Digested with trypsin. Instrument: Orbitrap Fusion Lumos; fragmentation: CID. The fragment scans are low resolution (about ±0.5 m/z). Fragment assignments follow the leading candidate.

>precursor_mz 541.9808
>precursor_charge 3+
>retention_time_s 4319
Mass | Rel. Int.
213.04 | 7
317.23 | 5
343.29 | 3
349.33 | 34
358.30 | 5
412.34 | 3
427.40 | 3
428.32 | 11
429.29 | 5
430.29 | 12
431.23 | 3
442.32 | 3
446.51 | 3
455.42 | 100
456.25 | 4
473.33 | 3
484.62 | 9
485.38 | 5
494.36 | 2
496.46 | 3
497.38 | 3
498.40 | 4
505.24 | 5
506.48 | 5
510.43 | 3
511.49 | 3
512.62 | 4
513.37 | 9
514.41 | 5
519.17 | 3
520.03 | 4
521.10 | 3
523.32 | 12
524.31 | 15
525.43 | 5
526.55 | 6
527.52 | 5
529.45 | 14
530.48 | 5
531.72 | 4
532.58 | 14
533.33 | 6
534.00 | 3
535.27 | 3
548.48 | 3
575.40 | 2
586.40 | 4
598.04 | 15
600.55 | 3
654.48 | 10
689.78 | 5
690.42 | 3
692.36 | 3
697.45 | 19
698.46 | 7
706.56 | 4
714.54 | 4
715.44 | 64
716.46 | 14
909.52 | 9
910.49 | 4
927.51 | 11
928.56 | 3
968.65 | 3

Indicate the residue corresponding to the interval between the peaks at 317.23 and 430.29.
The observed gap, 113.06, agrees with the residue mass of leucine or isoleucine (L/I), 113.08.

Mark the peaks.
317.23 y3 +AAR, 430.29 y4 +L, 697.45 y7 +PAV, 349.33 y7++, 909.52 y9 +PD, 455.42 y9++, 442.32 b2 +(+229.16)-VL, 586.40 b4 +SG, 715.44 b5 +E, 927.51 b7 +PD, 598.04 b10++ +PAV, 654.48 b11++ +L, 529.45 y5 or b3, 431.23 y4 isotope, 698.46 y7 isotope, 716.46 b5 isotope, 910.49 y9 isotope, 928.56 b7 isotope

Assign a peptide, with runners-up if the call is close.
  (+229.16)-VLSGEPDPAVLAAR | firm, 99%

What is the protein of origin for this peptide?
Sulfite reductase [ferredoxin] (sir, P30008), residues 188 to 201 (other genes whose proteins hold it: 1).

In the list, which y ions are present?
y3, y4, y7 and y9.

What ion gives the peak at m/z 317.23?
m/z 317.23 is labelled y3, which refers to the last 3 residues (AAR), charge 1+.